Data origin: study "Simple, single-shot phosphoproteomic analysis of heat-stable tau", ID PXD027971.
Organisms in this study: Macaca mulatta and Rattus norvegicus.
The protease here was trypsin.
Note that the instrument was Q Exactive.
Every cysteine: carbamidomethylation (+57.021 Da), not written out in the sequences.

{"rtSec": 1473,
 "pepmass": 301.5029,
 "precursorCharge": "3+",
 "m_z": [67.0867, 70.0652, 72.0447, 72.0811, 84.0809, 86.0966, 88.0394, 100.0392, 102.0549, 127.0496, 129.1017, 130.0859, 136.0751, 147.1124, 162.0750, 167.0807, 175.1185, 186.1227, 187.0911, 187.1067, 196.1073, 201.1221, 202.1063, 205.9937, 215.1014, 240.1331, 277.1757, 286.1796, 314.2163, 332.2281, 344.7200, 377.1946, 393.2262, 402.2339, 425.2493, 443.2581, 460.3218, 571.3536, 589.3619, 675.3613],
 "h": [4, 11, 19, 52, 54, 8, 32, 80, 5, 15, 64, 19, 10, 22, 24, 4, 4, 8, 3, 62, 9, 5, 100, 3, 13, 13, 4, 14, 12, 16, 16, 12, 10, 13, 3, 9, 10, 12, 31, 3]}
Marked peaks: 147.11 [y1+ +K] | 332.23 [y3+ +GK] | 460.32 [y4+ +K] | 589.36 [y5+ +E] | 344.72 [y6++ +V] | 402.23 [y7++ +D] | 100.04 [b1+ +[Acetyl]-G] | 129.10 [y1-H2O+] | 130.09 [y1-NH3+] | 314.22 [y3-H2O+] | 571.35 [y5-H2O+] | 286.18 [y5-H2O++] | 393.23 [y7-H2O++] | 72.04 [a1+] | 443.26 [internal EKGK] | 72.08 [imm. V] | 84.08 [imm. K-NH3] | 88.04 [imm. D] | 102.05 [imm. E]
Proposed peptide: [Acetyl]-GDVEKGKK
Confidence in the match: confident
Elemental formula: C38H67N11O14; Calculated monoisotopic mass: 901.4869 Da; Bonds covered: 6 of 7; Measured neutral mass: 901.487 Da; Order not fixed by the main ion series: G6-K7